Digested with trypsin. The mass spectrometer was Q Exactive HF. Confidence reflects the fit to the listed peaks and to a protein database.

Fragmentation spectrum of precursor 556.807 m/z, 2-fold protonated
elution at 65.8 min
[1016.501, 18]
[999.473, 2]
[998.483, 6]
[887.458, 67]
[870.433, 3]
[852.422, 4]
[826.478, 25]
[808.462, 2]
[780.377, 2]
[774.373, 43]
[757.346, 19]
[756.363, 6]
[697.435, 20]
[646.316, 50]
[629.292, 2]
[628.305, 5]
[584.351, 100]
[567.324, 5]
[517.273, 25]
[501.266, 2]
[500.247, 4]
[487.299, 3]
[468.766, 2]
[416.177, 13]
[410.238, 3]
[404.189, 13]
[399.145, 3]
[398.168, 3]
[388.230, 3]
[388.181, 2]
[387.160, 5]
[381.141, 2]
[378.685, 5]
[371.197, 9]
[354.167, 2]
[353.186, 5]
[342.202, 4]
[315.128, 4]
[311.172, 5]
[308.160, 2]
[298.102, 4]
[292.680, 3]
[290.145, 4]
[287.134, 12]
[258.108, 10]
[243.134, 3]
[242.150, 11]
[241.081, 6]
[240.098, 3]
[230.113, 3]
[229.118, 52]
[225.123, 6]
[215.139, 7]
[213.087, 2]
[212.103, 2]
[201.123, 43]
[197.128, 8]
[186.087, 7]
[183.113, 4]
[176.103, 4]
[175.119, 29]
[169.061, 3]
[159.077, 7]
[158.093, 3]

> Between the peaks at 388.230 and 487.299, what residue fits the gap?
The distance between the peaks is 99.069, which fits the residue mass of valine (V), 99.068.

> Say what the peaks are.
175.119: y1 +R, 388.230: y3 +NV, 487.299: y4 +V, 584.351: y5 +P, 292.680: y5^2, 697.435: y6 +I, 826.478: y7 +E, 159.077: b2 +TG, 287.134: b3 +Q, 416.177: b4 +E, 158.093: y1-17, 567.324: y5-17, 808.462: y7-18, 468.766: y8-18^2, 398.168: b4-18, 388.181: a4, 311.172: int. PVN, 315.128: int. GQE, 410.238: int. PVNV

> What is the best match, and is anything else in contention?
* TGQEIPVNVR | 99%

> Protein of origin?
Cytosolic non-specific dipeptidase (CNDP2, Q96KP4), residues 150 to 159.

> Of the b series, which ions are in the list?
b2, b3 and b4.

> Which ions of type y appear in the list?
y1, y3, y4, y5, y6 and y7.